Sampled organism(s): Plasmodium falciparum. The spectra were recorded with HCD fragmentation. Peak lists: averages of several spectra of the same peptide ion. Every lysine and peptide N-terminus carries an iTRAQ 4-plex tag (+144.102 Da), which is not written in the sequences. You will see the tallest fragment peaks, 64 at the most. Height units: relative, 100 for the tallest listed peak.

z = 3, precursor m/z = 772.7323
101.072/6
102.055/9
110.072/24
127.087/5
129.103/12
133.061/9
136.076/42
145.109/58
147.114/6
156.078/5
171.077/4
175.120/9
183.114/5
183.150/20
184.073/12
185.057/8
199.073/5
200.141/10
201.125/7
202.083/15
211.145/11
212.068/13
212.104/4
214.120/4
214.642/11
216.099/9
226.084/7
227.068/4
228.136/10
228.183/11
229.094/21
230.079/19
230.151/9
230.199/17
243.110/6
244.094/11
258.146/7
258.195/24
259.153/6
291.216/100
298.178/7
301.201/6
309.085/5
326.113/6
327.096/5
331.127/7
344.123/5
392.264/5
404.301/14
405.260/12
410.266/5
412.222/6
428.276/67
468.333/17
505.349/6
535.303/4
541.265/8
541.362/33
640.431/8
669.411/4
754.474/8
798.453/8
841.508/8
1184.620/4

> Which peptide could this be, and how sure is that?
IPISNENGYDNNSNVIHK 99%

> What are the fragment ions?
291.216: y1
428.276: y2
214.642: y2++
541.362: y3
640.431: y4
754.474: y5
841.508: y6
535.303: y8++
1184.620: y9
258.195: b1
468.333: b3
669.411: b5
798.453: b6
410.266: y2-H2O
230.199: a1
183.114: IS-H2O internal
183.150: PI-CO internal
184.073: SN-H2O internal
201.125: IS internal
202.083: SN internal
211.145: PI internal
214.120: NV internal
216.099: NE-CO internal
226.084: NE-H2O internal
229.094: NN internal
230.079: DN internal
244.094: NE internal
298.178: PIS internal
331.127: SNE internal
344.123: DNN internal
412.222: PISN internal
541.265: PISNE internal
102.055: immonium E
110.072: immonium H
136.076: immonium Y
145.109: tag ion

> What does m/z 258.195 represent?
It is b1 at m/z 258.195: the first residue (I), charge 1+.